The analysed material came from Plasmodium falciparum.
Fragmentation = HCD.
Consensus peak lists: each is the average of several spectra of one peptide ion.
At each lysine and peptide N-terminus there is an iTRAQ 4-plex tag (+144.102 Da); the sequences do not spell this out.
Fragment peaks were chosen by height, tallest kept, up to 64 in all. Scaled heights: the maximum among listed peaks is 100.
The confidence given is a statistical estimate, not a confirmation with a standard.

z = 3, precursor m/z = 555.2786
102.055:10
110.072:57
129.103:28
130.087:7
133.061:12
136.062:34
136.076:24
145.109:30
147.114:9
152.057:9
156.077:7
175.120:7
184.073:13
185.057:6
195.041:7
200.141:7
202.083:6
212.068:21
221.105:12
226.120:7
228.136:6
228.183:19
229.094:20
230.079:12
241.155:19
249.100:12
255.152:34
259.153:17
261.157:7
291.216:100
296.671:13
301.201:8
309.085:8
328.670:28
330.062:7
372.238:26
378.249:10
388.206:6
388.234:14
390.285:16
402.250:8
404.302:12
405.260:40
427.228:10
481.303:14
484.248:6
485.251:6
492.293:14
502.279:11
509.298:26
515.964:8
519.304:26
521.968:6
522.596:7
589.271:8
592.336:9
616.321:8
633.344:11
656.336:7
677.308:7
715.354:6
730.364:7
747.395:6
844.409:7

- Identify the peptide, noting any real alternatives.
  NIHM[+15.9949]FNNNNNK [99%]

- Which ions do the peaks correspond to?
  m/z 110.072: H immonium
m/z 145.109: cleaved tag
m/z 229.094: int(NN)
m/z 255.152: b3++
m/z 259.153: b1
m/z 291.216: y1
m/z 328.670: b4++
m/z 372.238: b2
m/z 388.234: y2-NH3
m/z 405.260: y2
m/z 481.303: a3
m/z 502.279: y3-NH3
m/z 509.298: b3
m/z 519.304: y3
m/z 592.336: b4-CH4SO
m/z 616.321: y4-NH3
m/z 633.344: y4
m/z 656.336: b4
m/z 730.364: y5-NH3
m/z 747.395: y5
m/z 844.409: y6-NH3

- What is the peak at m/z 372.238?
  The m/z 372.238 peak is b2, meaning the first 2 residues (NI), charge 1+.

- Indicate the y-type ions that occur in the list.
  y1, y2, y3, y4 and y5.

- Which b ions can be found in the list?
  b1, b2, b3 and b4.